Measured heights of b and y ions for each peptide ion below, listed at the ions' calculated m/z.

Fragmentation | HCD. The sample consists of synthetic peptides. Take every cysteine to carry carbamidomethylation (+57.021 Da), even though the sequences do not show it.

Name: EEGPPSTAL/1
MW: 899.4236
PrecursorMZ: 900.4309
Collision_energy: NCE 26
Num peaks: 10
316.114 1 b3
413.167 4 b4
488.271 15 y5
510.219 8 b5
585.324 100 y6
597.251 14 b6
642.346 83 y7
698.299 31 b7
769.336 40 b8
771.388 3 y8

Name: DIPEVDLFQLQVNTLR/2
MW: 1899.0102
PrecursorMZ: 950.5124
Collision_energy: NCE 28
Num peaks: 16
175.119 16 y1
229.118 13 b2
288.203 6 y2
326.171 38 b3
503.294 18 y4
554.282 17 b5
602.362 16 y5
730.421 25 y6
836.457 100 y14^2
843.505 24 y7
971.563 33 y8
1118.632 30 y9
1170.604 10 b10
1231.716 10 y10
1346.743 27 y11
1445.811 10 y12

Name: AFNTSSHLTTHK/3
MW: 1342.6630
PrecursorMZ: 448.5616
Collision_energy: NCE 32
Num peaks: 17
147.113 71 y1
219.113 66 b2
284.172 34 y2
333.156 4 b3
368.709 27 y6^2
385.219 17 y3
412.225 21 y7^2
455.741 50 y8^2
486.267 58 y4
506.265 68 y9^2
563.286 100 y10^2
599.351 49 y5
636.820 30 y11^2
736.410 47 y6
823.442 47 y7
910.474 54 y8
1011.522 13 y9